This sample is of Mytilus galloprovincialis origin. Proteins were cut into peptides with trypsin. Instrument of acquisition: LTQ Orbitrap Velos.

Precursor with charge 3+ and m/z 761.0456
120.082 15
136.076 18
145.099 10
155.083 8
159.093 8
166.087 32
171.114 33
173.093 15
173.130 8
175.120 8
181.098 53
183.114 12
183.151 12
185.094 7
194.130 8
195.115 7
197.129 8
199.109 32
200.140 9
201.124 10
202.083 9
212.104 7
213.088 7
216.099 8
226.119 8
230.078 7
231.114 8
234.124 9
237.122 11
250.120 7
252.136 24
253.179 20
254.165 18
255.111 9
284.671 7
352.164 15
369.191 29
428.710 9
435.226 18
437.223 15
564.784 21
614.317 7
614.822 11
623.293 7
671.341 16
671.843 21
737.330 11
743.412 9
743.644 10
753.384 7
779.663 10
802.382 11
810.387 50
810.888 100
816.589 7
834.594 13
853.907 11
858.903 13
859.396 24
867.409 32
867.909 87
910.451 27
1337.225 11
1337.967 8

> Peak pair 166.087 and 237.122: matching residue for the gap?
The residue matching the gap of 71.035 is alanine (A), residue mass 71.037.

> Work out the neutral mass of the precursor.
2280.115 Da, calculated as (m/z − 1.00728) × 3.

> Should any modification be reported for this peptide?
Negative.

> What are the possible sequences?
RPDRDNFVQVNYDNIPTAF (confidence 0.99)

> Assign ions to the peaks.
immonium F at 120.082; immonium Y at 136.076; y1 at 166.087; y2 at 237.122; b2 at 254.165; b3-NH3 at 352.164; b3 at 369.191; y4 at 435.226; b9++ at 564.784; b10++ at 614.317; b5-NH3 at 623.293; b11++ at 671.341; b11++ iso1 at 671.843; b6-NH3 at 737.330; b13++ at 810.387; b14++ at 867.409